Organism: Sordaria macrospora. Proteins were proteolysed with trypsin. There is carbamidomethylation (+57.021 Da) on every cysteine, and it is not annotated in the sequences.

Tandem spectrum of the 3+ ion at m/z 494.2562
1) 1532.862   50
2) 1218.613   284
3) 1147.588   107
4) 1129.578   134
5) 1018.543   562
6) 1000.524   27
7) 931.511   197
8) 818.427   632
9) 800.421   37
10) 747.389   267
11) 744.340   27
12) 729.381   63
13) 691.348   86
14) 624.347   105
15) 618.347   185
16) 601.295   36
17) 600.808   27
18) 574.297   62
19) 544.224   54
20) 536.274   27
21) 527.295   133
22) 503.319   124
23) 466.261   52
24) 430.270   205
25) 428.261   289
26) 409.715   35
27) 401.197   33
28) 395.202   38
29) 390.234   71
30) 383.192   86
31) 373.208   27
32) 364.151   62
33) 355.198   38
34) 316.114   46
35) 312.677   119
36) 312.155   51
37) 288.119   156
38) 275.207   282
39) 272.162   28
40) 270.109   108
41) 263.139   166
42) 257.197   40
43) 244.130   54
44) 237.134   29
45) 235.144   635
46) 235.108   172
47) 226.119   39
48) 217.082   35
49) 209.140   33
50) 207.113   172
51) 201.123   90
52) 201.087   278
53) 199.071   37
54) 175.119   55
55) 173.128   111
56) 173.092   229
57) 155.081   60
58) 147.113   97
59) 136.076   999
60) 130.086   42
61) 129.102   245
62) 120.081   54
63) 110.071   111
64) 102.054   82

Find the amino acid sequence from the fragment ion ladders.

The precursor's neutral mass is 1479.747 Da, given m/z 494.2562 and charge 3+.

With water plus a proton (19.018) as the starting point, the y ladder from the C-terminus reads:
y1 147.113: +128.095 = K
y2 275.207: +128.094 = K
y3 390.234: +115.027 = D
y4 503.319: +113.085 = L/I
y5 618.347: +115.028 = D
y6 747.389: +129.042 = E
y7 818.427: +71.038 = A
y8 931.511: +113.084 = L/I
y9 1018.543: +87.032 = S
y10 1147.588: +129.045 = E
y11 1218.613: +71.025 = A
Last y ion to MH+: 262.14 = a gap consistent with V + Y

Sequence with mass gaps: <262.14>AESLAEDLDKK. I and L are not distinguished.

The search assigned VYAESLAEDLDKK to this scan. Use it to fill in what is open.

The gap of 262.14 is VY, calculated 262.132.
The whole peptide comes to 1479.746 Da, against 1479.747 measured.

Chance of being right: 99%
Marked peaks: 102.054 immonium E | 129.102 y1-H2O | 130.086 y1-NH3 | 136.076 immonium Y | 147.113 y1 | 173.092 internal-AE-CO | 173.128 internal-SL-CO | 199.071 internal-ES-H2O | 201.087 internal-AE | 201.123 internal-SL | 207.113 internal-YA-CO | 217.082 internal-ES | 235.108 internal-YA | 235.144 a2 | 244.130 internal-DK | 257.197 y2-H2O | 263.139 b2 | 270.109 internal-AES-H2O | 272.162 internal-SLA | 275.207 y2 | 288.119 internal-AES | 316.114 internal-AED | 364.151 internal-YAE | 373.208 y3-NH3 | 390.234 y3 | 409.715 y7 2+ | 466.261 y8 2+ | 503.319 y4 | 574.297 y10 2+ | 600.808 y11-H2O 2+ | 618.347 y5 | 691.348 y12 2+ | 729.381 y6-H2O | 747.389 y6 | 800.421 y7-H2O | 818.427 y7 | 931.511 y8 | 1000.524 y9-H2O | 1018.543 y9 | 1129.578 y10-H2O | 1147.588 y10 | 1218.613 y11